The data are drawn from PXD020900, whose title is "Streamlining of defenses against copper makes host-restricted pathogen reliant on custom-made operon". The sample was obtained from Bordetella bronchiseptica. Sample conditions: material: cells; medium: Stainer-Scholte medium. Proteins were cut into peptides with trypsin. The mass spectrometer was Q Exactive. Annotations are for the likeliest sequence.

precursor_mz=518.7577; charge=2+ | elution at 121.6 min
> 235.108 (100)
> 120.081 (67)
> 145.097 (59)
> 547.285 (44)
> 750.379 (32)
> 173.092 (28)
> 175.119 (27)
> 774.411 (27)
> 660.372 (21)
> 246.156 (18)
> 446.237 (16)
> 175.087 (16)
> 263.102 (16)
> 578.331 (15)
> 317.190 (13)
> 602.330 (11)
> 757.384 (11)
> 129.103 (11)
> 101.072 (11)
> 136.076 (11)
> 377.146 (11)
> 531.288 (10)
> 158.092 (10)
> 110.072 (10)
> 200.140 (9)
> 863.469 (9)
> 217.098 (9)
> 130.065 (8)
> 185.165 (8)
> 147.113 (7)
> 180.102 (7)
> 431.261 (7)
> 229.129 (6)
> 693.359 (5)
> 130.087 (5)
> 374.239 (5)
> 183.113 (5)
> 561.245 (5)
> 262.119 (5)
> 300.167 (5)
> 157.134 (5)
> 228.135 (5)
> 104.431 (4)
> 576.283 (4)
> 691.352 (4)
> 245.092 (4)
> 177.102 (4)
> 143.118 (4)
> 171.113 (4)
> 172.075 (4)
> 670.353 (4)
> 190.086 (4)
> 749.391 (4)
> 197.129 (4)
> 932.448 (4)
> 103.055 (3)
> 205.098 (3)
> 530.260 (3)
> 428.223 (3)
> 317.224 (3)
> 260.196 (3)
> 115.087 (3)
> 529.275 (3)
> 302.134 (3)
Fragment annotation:
120.08  Imm-F
158.09  y1-NH3
175.12  y1
200.14  NL-CO internal
228.14  NL internal
229.13  y2-NH3
235.11  a2
245.09  b2-H2O
246.16  y2
262.12  FN internal
263.10  b2
300.17  y3-NH3
302.13  TEA internal
317.19  y3
377.15  b3
428.22  y4-H2O
446.24  y4
529.28  y5-H2O
530.26  y5-NH3
547.29  y5
660.37  y6
757.38  y7-NH3
774.41  y7
What it could be:
1. DFNLTEAAR (confident, 99%)
Modified residues: none
Formula: C44H69N13O16
Precursor error: +2.2 ppm
Intensity explained: 54%
Bond coverage: 7 of 8
Protein match: LysR substrate-binding domain protein (L490_3507, A0ABR4RK61)
Position in protein: 16-24
Taxon: Bordetella bronchiseptica
Looks chimeric with: TAIGDFGGGLK (2+, m/z 518.28): y1 147.11, b2 173.09, y2 260.20, y4 374.24, y5 431.26, y6 578.33, y7 693.36, y8 750.38